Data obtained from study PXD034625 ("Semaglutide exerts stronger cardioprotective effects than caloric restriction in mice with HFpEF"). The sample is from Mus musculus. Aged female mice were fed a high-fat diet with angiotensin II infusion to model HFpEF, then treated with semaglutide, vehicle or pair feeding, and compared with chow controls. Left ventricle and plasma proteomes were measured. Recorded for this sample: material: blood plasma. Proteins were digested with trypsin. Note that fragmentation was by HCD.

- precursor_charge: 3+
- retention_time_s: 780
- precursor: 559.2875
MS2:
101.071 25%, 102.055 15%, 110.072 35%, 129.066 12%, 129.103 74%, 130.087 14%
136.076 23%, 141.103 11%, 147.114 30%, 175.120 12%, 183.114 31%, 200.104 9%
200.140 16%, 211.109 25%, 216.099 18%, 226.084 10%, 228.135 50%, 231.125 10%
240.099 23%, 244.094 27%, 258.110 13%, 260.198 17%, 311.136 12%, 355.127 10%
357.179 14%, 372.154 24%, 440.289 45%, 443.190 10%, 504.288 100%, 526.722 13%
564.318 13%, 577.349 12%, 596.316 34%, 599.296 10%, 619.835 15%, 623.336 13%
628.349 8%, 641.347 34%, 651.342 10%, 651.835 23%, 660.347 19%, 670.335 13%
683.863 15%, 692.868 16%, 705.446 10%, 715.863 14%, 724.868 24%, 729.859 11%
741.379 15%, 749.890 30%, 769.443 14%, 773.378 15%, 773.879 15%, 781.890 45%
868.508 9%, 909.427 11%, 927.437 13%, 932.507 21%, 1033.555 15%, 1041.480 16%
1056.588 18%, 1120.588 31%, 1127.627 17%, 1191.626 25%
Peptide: INEQASTYKHPM[+15.9949]IK
Est. probability: 0.99
Modifications: oxidation on M12
Molecular formula: C73H118N20O23S
Calculated mass: 1674.8399 Da
Mass error: +0.4 ppm
Species: Mus musculus
Precursor neutral mass: 1674.841 Da
Peak labels: immonium Q = 101.071, immonium E = 102.055, immonium H = 110.072, y1-18 = 129.103, y1-17 = 130.087, immonium Y = 136.076, y1 = 147.114, QA internal = 200.104, a2 = 200.140, b2-17 = 211.109, NE-28 internal = 216.099, NE-18 internal = 226.084, b2 = 228.135, EQ-18 internal = 240.099, NE internal = 244.094, EQ internal = 258.110, y2 = 260.198, b3 = 357.179, NEQ internal = 372.154, y4-64 = 440.289, NEQA internal = 443.190, y4 = 504.288, y10-64(2+) = 564.318, y5-64 = 577.349, y10(2+) = 596.316, y11-64(2+) = 628.349, y5 = 641.347, y11-18(2+) = 651.342, y11-17(2+) = 651.835, y11(2+) = 660.347, y12-64(2+) = 692.868, y6-64 = 705.446, y12-18(2+) = 715.863, y12(2+) = 724.868, y13-64(2+) = 749.890, y6 = 769.443, y13-17(2+) = 773.378, y13-17(2+) iso1 = 773.879, y13(2+) = 781.890, y7-64 = 868.508, y7 = 932.507, y8 = 1033.555, y9-64 = 1056.588, y9 = 1120.588, y10-64 = 1127.627, y10 = 1191.626